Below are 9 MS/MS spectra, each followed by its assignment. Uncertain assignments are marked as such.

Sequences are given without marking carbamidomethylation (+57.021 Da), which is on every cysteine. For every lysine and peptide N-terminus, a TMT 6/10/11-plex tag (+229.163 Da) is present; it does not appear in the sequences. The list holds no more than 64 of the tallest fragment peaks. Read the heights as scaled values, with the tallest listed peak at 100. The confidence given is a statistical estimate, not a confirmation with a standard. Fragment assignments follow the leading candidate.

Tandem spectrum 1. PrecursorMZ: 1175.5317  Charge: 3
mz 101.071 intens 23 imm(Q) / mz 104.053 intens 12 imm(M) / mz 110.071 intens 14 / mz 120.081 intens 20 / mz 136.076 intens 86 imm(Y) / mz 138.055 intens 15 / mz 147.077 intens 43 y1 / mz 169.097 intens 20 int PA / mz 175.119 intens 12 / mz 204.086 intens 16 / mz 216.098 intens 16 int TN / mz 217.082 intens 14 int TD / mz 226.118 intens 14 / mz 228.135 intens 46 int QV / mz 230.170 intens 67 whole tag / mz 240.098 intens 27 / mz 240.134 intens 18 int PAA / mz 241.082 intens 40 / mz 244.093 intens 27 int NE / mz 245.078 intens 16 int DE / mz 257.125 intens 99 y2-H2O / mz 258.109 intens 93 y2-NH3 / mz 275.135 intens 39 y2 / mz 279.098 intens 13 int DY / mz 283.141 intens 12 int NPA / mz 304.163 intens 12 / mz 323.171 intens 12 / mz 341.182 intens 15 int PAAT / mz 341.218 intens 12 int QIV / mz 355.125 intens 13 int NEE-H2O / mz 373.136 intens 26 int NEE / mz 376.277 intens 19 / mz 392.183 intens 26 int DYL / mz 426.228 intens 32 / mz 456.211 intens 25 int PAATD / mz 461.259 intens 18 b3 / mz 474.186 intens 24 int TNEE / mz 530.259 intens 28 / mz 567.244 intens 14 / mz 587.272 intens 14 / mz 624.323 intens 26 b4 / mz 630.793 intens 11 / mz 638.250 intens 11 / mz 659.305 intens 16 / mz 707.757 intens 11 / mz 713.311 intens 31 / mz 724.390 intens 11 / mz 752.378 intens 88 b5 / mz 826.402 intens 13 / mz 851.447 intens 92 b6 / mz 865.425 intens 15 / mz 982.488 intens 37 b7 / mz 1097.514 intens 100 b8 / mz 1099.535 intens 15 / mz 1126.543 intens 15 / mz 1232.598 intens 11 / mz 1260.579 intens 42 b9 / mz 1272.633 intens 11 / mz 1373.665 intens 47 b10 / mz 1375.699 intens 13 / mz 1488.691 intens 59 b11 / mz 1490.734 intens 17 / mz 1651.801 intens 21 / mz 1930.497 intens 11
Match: GSSYQVMDYLDYSTNEENPAATDEQIVQQ, probable
Calculated monoisotopic mass: 3523.5776 Da | Source protein: Signal peptide peptidase-like 2A (Sppl2a, A0A0G2JYA3)

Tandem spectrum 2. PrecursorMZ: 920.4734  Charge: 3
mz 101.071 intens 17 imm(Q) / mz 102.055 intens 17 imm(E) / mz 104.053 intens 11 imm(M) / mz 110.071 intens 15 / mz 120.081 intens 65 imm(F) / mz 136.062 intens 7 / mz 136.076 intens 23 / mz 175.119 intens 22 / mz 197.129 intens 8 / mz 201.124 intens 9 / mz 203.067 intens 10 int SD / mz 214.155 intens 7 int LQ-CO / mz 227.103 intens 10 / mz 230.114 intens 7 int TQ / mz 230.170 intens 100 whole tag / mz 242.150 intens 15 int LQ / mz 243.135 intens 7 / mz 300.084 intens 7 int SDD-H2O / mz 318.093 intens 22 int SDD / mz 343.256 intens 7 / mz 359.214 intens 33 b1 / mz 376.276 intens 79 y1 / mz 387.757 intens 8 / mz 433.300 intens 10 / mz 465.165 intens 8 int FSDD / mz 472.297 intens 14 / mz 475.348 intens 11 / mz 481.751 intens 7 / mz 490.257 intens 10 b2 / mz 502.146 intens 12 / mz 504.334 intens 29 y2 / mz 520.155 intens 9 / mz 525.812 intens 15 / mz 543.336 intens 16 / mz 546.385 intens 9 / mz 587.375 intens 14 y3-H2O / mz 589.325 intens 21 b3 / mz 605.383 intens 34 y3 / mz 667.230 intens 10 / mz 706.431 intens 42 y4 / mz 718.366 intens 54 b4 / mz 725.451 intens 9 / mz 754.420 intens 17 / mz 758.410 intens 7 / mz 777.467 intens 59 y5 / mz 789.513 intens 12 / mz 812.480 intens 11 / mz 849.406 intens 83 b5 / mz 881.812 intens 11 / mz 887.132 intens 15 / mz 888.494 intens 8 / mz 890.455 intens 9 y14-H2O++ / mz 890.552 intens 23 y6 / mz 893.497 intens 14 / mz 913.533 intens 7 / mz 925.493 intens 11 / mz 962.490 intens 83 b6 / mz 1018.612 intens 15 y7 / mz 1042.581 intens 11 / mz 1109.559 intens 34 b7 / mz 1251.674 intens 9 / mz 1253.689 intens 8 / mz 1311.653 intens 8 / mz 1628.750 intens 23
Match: EMVEMLFSDDSDLQLATTQK, secure
Calculated monoisotopic mass: 2758.3811 Da | Source protein: Importin subunit alpha (Kpna6, Q3KR98)

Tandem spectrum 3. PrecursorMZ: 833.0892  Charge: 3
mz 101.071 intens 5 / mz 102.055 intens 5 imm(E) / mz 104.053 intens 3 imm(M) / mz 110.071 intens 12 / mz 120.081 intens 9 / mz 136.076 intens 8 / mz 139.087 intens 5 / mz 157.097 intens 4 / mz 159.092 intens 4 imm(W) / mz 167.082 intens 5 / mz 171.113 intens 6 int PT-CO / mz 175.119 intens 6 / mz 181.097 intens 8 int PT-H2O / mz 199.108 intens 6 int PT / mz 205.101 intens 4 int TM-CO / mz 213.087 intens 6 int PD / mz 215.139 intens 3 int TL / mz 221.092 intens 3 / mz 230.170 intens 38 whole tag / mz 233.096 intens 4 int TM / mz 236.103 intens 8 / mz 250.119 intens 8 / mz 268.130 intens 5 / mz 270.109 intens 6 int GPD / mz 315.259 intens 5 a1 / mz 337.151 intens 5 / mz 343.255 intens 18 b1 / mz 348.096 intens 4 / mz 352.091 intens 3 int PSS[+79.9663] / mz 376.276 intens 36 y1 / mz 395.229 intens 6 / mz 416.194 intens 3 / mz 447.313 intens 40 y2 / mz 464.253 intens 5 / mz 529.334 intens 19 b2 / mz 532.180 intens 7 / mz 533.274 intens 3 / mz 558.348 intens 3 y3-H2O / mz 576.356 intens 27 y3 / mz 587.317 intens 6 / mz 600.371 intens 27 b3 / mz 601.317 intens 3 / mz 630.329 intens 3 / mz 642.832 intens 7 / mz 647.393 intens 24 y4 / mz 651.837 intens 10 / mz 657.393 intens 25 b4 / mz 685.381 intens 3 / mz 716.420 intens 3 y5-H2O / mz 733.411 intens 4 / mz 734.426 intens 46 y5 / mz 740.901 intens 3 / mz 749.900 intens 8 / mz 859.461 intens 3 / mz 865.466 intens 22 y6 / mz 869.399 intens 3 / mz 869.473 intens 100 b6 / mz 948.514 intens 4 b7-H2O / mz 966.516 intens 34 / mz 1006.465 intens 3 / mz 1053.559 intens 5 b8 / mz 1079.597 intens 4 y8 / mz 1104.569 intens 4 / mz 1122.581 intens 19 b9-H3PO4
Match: LWAGPDPSS[+79.9663]PTLTMSAEAK, probable
Calculated monoisotopic mass: 2496.2377 Da | Source protein: Zinc finger protein 462 (Zfp462, A0ABK0LIX2)

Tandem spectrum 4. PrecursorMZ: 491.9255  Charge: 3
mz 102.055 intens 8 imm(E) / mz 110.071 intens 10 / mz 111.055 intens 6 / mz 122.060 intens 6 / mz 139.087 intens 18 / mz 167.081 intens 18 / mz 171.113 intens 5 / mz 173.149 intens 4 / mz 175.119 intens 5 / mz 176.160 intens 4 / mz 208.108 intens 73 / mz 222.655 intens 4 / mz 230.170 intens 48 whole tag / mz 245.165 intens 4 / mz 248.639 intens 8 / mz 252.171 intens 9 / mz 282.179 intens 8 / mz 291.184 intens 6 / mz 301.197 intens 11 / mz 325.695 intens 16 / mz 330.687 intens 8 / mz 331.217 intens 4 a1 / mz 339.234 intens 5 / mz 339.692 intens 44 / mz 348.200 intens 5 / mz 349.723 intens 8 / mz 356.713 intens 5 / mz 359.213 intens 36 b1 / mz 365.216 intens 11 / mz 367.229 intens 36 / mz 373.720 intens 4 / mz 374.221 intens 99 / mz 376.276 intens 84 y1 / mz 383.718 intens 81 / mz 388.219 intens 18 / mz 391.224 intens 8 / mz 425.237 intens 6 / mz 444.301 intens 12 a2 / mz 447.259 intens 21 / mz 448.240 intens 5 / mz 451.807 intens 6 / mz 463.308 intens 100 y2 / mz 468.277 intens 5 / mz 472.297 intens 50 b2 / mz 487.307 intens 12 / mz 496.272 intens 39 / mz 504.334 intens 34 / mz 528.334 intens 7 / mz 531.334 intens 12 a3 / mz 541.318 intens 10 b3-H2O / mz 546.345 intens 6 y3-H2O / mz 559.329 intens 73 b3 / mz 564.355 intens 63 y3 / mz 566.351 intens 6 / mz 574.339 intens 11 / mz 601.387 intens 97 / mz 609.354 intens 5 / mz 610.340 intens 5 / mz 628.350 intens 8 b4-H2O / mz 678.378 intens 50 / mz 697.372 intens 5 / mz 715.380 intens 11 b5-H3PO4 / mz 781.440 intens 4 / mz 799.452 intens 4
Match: EISSS[+79.9663]PTSK, favoured or EISS[+79.9663]SPTSK, outside chance
The fragments leave the site open.
Source protein: Serine/arginine repetitive matrix 2 (Srrm2, A0A8I6A2Y2)

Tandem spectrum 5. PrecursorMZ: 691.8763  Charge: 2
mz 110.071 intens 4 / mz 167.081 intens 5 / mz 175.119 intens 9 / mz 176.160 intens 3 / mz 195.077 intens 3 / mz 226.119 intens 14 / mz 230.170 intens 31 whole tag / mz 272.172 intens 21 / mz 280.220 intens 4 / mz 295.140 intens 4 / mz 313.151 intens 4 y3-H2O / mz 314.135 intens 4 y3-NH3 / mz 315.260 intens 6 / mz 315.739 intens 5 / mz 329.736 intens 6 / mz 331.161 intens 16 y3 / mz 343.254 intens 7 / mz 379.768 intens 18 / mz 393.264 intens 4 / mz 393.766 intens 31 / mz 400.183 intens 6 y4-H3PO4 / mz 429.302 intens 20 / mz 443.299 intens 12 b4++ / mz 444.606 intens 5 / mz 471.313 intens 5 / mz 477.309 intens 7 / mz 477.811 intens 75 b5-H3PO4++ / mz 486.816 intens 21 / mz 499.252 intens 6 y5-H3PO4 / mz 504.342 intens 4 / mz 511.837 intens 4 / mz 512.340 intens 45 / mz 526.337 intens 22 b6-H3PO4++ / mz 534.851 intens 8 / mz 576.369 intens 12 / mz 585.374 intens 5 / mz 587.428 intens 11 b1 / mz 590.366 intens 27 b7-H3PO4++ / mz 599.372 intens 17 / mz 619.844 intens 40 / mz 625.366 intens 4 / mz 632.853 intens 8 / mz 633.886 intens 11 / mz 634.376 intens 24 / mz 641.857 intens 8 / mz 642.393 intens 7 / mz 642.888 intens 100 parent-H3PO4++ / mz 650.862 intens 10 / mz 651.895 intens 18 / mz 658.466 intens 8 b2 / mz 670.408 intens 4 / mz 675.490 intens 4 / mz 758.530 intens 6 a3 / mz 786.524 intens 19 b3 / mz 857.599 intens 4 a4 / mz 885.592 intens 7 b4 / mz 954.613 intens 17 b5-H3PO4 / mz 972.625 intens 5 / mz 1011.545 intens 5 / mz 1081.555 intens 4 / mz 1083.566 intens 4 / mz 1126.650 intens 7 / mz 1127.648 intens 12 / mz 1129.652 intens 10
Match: KAQVS[+79.9663]PQS, secure
Calculated monoisotopic mass: 1381.7372 Da | Source protein: Serine and arginine repetitive matrix 1 (Srrm1, F7FND9)

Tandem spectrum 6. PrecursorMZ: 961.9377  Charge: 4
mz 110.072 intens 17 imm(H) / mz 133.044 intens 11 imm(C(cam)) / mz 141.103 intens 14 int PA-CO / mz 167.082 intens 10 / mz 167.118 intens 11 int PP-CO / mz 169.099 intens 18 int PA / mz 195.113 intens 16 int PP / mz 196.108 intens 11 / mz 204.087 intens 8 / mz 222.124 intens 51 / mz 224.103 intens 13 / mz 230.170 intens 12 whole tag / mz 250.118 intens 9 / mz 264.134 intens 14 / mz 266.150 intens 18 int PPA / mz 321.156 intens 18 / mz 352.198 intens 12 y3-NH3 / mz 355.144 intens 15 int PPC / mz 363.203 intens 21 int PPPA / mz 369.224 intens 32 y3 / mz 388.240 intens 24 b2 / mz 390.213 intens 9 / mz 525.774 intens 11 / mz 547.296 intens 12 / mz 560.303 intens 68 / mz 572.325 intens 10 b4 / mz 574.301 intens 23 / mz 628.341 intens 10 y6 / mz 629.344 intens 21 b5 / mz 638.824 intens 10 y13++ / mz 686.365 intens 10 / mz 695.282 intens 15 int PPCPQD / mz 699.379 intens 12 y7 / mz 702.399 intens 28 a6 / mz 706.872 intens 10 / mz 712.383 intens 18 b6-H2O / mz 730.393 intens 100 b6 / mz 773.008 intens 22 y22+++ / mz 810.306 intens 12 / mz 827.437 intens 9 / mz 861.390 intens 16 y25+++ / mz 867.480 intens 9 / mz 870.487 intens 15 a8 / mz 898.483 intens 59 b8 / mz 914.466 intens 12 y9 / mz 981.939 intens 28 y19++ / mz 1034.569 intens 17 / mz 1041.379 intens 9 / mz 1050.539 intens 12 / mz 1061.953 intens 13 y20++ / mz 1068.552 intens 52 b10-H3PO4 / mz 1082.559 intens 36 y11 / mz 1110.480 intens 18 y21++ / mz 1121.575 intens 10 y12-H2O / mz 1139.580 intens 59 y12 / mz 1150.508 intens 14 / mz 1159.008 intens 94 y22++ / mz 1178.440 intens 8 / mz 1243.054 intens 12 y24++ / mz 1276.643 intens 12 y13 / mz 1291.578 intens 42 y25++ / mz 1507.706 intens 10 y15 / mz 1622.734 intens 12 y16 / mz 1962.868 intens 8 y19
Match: GTPSGTPATS[+79.9663]PPPAPPCPQDDCAHGPASQASATPPR, probable or GTPSGTPAT[+79.9663]SPPPAPPCPQDDCAHGPASQASATPPR, outside chance
The fragments leave the site open.
Calculated monoisotopic mass: 3843.7185 Da | Source protein: Hamartin (Tsc1, Q9Z136)

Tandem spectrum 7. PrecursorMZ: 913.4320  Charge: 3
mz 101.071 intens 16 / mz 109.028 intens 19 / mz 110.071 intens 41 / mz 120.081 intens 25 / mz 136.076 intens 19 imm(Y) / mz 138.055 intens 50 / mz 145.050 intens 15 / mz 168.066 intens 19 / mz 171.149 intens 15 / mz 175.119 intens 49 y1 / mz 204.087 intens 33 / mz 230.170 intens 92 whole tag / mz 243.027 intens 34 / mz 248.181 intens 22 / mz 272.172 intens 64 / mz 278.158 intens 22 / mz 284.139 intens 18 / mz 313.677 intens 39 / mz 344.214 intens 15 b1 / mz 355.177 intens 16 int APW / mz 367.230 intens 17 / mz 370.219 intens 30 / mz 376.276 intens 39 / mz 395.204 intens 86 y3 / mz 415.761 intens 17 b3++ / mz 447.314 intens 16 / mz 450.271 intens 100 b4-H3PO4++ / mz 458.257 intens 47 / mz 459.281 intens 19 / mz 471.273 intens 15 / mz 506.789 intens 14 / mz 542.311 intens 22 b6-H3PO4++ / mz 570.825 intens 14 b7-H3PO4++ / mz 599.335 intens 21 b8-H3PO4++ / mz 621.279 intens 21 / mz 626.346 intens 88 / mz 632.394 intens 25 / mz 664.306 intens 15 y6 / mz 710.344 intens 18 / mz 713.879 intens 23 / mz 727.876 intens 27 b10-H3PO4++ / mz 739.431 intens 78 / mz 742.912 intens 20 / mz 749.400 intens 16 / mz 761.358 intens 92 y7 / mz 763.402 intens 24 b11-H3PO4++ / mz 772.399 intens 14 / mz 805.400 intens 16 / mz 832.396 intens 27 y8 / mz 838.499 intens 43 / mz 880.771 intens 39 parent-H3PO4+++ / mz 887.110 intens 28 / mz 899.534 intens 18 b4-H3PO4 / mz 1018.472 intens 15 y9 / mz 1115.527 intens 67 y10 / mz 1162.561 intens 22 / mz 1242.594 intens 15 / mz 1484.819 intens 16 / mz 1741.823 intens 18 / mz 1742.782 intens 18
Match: NKES[+79.9663]PSGGPCAPWAPGPDGYR, probable
Calculated monoisotopic mass: 2737.2725 Da | Source protein: Zinc finger protein 516 (Zfp516, A0ABK0LHI7)

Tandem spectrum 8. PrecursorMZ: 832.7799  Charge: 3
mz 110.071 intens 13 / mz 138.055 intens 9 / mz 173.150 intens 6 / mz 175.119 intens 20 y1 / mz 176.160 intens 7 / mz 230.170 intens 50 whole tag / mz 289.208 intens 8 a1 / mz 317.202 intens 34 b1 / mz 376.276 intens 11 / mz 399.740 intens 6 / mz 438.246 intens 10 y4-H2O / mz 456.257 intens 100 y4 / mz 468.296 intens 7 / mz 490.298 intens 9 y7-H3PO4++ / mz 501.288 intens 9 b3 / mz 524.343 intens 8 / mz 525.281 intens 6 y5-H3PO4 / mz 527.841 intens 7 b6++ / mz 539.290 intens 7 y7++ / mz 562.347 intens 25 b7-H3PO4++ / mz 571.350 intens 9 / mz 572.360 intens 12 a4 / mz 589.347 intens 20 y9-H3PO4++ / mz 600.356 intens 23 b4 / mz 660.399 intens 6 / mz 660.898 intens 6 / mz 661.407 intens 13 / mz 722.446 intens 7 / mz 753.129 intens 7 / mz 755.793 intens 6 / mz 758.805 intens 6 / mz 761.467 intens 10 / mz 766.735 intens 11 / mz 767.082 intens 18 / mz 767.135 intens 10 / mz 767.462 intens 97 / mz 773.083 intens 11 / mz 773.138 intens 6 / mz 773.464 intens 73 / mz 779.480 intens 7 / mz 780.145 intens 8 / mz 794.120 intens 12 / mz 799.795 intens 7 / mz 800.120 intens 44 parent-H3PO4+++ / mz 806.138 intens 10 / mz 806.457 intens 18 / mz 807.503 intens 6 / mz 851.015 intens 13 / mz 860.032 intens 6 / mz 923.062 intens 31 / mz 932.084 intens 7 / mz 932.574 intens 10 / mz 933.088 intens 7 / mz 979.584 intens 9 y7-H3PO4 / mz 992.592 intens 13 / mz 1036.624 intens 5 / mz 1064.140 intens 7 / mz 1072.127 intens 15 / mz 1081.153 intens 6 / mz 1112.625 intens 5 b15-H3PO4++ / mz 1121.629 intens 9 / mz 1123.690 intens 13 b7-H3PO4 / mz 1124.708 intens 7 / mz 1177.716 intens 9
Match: SPSVPKS[+79.9663]PTPKS[+79.9663]PPSR, probable
Calculated monoisotopic mass: 2495.3159 Da | Source protein: Alpha-parvin (Parva, Q9HB97)

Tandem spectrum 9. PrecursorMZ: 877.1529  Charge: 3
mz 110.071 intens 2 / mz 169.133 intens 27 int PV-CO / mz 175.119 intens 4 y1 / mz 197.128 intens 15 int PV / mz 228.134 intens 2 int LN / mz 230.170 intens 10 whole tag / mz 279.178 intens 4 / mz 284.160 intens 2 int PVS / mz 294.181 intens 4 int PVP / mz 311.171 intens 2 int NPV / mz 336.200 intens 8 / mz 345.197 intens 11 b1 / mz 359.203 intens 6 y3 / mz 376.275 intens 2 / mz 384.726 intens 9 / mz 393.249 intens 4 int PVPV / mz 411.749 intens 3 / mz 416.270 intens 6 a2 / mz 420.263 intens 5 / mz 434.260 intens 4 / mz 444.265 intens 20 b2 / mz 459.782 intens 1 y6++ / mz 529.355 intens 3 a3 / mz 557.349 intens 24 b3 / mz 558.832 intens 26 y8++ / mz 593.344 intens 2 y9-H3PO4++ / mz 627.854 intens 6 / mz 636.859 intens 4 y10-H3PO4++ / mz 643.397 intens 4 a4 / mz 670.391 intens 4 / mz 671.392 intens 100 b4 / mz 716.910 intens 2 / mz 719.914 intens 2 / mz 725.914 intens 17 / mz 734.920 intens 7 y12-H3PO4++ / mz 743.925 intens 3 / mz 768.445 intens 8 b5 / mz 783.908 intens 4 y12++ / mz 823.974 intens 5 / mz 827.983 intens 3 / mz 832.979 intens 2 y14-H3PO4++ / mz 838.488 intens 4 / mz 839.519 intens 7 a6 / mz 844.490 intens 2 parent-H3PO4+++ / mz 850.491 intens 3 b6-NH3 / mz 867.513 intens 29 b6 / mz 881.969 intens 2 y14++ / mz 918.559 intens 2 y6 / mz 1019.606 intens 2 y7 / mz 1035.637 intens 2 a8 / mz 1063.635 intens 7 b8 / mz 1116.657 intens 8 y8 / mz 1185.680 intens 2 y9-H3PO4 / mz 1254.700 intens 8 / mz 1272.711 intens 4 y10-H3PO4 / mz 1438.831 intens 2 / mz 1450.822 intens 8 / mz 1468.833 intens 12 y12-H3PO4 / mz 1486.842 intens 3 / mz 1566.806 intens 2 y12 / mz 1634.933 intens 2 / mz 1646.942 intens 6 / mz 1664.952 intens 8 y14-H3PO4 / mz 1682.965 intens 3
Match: DVLNPVPVPVSS[+79.9663]PTTTKPSR, secure
Calculated monoisotopic mass: 2628.4294 Da | Source protein: La ribonucleoprotein 4 (Larp4, A0A8I6ABX4)

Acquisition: The origin of the sample is Rattus norvegicus. The study asks how glucose stimulation changes protein phosphorylation and kinase activity over time in insulin-secreting rat beta-cells. INS-1E cells were exposed to high glucose (16.7 mM) or kept at low glucose (2.5 mM) for 5, 30 and 60 min. Samples were TMT10plex-multiplexed, so each run holds several conditions, and both phospho-enriched and non-enriched fractions were analysed. Digest: trypsin. Recorded on LTQ Orbitrap Elite.